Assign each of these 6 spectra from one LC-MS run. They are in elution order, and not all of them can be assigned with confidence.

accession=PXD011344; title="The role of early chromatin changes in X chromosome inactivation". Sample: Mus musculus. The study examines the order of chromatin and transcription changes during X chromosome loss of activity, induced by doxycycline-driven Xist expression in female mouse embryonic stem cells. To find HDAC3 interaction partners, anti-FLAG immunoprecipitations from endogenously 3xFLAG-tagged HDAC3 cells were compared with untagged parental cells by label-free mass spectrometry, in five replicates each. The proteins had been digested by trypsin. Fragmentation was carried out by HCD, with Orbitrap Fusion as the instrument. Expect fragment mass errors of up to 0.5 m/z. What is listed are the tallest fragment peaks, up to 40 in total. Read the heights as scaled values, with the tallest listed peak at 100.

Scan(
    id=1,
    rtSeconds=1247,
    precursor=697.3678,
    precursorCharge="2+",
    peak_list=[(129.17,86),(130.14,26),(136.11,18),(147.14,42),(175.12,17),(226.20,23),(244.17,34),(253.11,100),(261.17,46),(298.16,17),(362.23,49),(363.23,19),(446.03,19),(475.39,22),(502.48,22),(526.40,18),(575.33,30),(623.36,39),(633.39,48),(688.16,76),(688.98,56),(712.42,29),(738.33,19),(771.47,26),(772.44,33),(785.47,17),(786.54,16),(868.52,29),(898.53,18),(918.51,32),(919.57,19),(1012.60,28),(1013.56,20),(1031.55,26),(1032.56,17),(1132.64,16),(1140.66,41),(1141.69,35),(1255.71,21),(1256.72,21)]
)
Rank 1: HDKNLYFLTNK via the M+1 peak
Confidence: confident
Could also be: none found
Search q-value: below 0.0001; Taxon: Mus musculus; Neutral mass: 1392.721 Da (M+1 peak)
Ions assigned:
b2 253.11
y1-H2O 129.17
prec-H2O(2+) 688.16
y3 362.23
y2 261.17
y1 147.14
y9 1140.66
y9+i 1141.69
y2-NH3 244.17
b7 918.51
y8 1012.60
b6 771.47
b8 1031.55
y4 475.39
y10 1255.71
b7+i 919.57
y7 898.53
Y immonium 136.11
y6 785.47
b8+i 1032.56
b9 1132.64

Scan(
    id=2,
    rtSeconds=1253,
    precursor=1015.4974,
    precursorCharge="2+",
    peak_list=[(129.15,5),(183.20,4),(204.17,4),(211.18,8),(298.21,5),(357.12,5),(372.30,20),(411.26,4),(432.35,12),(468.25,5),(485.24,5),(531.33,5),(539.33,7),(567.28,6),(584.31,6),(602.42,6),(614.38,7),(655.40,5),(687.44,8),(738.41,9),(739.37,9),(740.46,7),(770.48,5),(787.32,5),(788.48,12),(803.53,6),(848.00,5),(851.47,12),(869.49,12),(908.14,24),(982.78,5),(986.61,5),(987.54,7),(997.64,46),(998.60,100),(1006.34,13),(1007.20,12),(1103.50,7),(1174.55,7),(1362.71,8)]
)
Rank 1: KSPLIESTANMEN[Deamidated]NQPQK
Confidence: possible
Could also be: KSPLIESTAN[Deamidated]MENNQPQK (unlikely); KSPLIESTANMENNQ[Deamidated]PQK (unlikely); KSPLIESTANMENN[Deamidated]QPQK (unlikely)
Taxon: Mus musculus; Neutral mass: 2028.980 Da
Ions assigned under the best match:
y16(2+) 908.14
y3 372.30
prec-H2O(2+) 1006.34
b16-H2O(2+) 869.49
b7-NH3 738.41
y12 1362.71
y9 1103.50
y5 614.38
b5 539.33
y10 1174.55
y1-H2O 129.15

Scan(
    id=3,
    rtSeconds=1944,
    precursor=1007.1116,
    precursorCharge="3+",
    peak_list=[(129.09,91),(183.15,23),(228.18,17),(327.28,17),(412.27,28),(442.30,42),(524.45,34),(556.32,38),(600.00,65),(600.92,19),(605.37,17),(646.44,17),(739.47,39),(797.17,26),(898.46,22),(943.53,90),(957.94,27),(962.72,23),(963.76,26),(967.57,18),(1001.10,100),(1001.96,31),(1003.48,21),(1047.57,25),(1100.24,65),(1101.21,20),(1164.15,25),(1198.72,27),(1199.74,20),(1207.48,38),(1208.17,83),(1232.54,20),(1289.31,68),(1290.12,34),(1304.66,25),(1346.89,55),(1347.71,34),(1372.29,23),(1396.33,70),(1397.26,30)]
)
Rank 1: KVVDYSQFQESDDADEDYGRDSGPPAK via the M+1 peak
Confidence: likely
Could also be: KVVDYSQFQ[Deamidated]ESDDADEDYGRDSGPPAK (unlikely)
Neutral mass: 3018.313 Da (M+1 peak)
Ions assigned under the best match:
prec-H2O(3+) 1001.10
y1-H2O 129.09
y25(2+) 1396.33
y23(2+) 1289.31
y20(2+) 1100.24
y24(2+) 1346.89
b4 442.30
y14(2+) 739.47
y22(2+) 1207.48
y6 556.32
y10(2+) 524.45
y4 412.27
y22-H2O(2+) 1198.72
y15(2+) 797.17
y10 1047.57
y21(2+) 1164.15
y18(2+) 962.72
b8 967.57
b3 327.28
b2 228.18
y12(2+) 646.44
b5 605.37

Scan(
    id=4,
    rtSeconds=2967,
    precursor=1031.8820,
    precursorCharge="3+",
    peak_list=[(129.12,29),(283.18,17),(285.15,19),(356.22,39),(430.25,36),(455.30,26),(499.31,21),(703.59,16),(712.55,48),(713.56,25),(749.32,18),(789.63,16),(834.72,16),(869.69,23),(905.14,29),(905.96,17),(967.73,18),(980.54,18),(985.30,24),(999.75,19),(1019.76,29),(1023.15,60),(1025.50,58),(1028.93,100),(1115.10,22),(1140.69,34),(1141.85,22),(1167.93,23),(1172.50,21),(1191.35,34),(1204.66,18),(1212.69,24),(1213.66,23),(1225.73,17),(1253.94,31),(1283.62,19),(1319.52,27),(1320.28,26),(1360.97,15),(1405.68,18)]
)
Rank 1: GVQAVMGYKPGHGLVTAAAASAENVPGKPWK via the M+2 peak
Confidence: probable
Could also be: none found
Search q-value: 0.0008; Taxon: Mus musculus; Neutral mass: 3092.624 Da (M+2 peak)
Ions assigned:
prec-H2O(3+) 1025.50
y6 712.55
b4 356.22
y3 430.25
y25(2+) 1253.94
b19(2+) 905.14
a2 or y1-H2O 129.12
b22(2+) 1019.76
y26(2+) 1319.52
b5 455.30
y6+i 713.56
y11 1212.69
b18(2+) 869.69
b15(3+) 499.31
b3 285.15
y12 1283.62
y15(2+) 749.32
b16-H2O(2+) 789.63

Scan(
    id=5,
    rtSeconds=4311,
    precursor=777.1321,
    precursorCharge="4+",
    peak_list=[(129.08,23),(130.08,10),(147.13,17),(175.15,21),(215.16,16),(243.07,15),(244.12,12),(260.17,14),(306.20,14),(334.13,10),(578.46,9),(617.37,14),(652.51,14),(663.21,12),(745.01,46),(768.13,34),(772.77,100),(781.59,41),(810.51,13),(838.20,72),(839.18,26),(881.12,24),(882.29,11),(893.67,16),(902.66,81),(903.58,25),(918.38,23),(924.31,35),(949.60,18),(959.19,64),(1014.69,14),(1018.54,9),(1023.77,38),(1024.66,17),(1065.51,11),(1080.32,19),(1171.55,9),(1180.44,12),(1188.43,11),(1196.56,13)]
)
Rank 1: QMEDKVSQLEIELEEERTNADLLSER via the M+1 peak
Confidence: probable
Could also be: none found
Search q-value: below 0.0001; Taxon: Mus musculus; Neutral mass: 3104.499 Da (M+1 peak)
Ions assigned:
y15(2+) 902.66
y14(2+) 838.20
y16(2+) 959.19
y13(2+) 781.59
y17(2+) 1023.77
b19(3+) 768.13
a8 918.38
y1 175.15
y18(2+) 1080.32
y15-H2O(2+) 893.67
b2-NH3 243.07
y17-H2O(2+) 1014.69
b2 260.17
y5 617.37
y11(2+) 652.51
b10 1188.43
y9 1018.54
b10-NH3 1171.55

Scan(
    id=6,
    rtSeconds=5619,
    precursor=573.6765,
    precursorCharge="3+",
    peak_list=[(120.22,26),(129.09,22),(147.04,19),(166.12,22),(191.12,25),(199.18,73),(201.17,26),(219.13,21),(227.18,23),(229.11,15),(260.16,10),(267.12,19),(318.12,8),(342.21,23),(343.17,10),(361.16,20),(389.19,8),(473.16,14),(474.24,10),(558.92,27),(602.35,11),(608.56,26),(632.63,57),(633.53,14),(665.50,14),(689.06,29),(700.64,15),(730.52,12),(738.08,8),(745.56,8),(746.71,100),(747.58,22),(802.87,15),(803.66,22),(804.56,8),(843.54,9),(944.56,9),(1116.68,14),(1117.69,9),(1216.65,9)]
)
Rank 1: LLDLFGDTLKAAVTLK via the M+1 peak
Confidence: confident
Could also be: none found
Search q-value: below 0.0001; Taxon: Mus musculus; Neutral mass: 1718.008 Da (M+1 peak)
Ions assigned:
y14(2+) 746.71
a2 199.18
y12(2+) 632.63
y13(2+) 689.06
b10(2+) or y11(2+) 558.92
F immonium 120.22
b2 227.18
b3 342.21
y1-H2O 129.09
y3 361.16
y1 147.04
y15(2+) 802.87
y11 or b10 1116.68
y9(2+) 473.16
y7 730.52
y6 or b5 602.35
y2 260.16
y8 843.54
y9 944.56